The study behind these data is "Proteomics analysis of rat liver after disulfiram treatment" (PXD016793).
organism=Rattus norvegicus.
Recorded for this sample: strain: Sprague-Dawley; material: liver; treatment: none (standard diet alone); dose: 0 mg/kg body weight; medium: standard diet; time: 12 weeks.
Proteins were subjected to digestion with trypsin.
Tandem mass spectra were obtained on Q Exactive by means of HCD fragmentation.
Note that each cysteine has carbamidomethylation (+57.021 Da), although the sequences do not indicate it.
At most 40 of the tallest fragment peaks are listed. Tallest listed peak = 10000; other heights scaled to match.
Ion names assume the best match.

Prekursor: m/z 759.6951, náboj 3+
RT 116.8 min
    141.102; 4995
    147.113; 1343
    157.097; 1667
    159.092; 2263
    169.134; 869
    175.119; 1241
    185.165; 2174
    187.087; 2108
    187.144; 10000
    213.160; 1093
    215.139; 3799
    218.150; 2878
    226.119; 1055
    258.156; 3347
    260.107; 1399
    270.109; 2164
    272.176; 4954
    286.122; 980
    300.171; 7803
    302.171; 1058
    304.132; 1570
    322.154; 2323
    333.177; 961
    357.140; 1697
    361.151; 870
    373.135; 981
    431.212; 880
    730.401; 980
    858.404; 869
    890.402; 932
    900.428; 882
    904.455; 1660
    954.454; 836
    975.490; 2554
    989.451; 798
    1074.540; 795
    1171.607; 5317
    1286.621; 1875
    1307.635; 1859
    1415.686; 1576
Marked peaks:
147.113	y1+ +K
218.150	y2+ +A
333.177	y3+ +D
904.455	y8+
975.490	y9+ +A
1171.607	y11+ +PV
1286.621	y12+ +D
1415.686	y13+ +E
989.451	y18++
300.171	b2+ +LW
431.212	b3+ +M
272.176	a2+
260.107	int MQ
286.122	int MAT-H2O
304.132	int MAT
361.151	int TMQ
373.135	int QED
159.092	imm(W)
Match: LWMATMQEDPVASSHFIDAK [0.99]
Elemental formula: C101H153N25O31S2 | Calculated monoisotopic mass: 2276.0606 Da | Mass error: +1.3 ppm | Bond coverage: 10 of 19 | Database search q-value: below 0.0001 | Protein: Glutathione S-transferase omega-1 (Gsto1, Q9Z339) | Protein positions: 201-220 | Species: Rattus norvegicus | Observed mass: 2276.063 Da